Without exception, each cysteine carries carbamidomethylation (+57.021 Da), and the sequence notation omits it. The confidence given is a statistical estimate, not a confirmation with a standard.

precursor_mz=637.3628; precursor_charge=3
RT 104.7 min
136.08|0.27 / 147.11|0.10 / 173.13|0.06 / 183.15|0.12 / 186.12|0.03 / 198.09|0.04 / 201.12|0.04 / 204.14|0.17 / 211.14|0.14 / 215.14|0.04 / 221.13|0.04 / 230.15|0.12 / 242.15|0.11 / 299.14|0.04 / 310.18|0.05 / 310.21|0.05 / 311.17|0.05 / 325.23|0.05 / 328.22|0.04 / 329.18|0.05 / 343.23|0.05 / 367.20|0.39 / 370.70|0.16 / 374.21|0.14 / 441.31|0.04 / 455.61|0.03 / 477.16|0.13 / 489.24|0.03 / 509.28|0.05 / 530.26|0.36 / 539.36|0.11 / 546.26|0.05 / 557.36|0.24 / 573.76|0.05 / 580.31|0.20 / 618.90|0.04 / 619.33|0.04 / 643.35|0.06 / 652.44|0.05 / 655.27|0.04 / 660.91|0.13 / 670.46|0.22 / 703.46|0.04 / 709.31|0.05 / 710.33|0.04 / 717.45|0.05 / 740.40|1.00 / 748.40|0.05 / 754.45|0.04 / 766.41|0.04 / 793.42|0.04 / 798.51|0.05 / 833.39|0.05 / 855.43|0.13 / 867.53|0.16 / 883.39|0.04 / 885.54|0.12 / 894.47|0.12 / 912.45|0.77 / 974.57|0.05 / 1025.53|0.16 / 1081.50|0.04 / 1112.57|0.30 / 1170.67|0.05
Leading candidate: TKLTILQSLGDPLYYGK - 99%
PTMs: none; Chemical formula: C89H144N20O26; Monoisotopic mass: 1909.0561 Da; Precursor error: +5.5 ppm; Matched intensity: 79%; Protein: Transcription factor SPT20 homolog (SUPT20H, Q8NEM7); Position in protein: 350-366; Organism: Homo sapiens; Neutral mass: 1909.067 Da
What each peak is: 147.11 -> y(1); 204.14 -> y(2); 367.20 -> y(3); 530.26 -> y(4); 643.35 -> y(5); 740.40 -> y(6); 370.70 -> y(6)++; 855.43 -> y(7); 912.45 -> y(8); 1025.53 -> y(9); 1112.57 -> y(10); 230.15 -> b(2); 343.23 -> b(3); 557.36 -> b(5); 670.46 -> b(6); 798.51 -> b(7); 885.54 -> b(8); 1170.67 -> b(11); 186.12 -> y(2)-H2O; 325.23 -> b(3)-H2O; 539.36 -> b(5)-H2O; 652.44 -> b(6)-H2O; 867.53 -> b(8)-H2O; 173.13 -> int SL-CO; 183.15 -> int PL-CO; 201.12 -> int SL; 211.14 -> int PL; 215.14 -> int LT; 242.15 -> int LQ; 310.21 -> int LTI-H2O; 311.17 -> int LQS-H2O; 328.22 -> int LTI; 329.18 -> int LQS; 374.21 -> int PLY; 441.31 -> int LTIL; 489.24 -> int DPLY; 136.08 -> Y immonium

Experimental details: The origin of the sample is Homo sapiens. Digestion enzyme: trypsin. Fragmentation was carried out by HCD.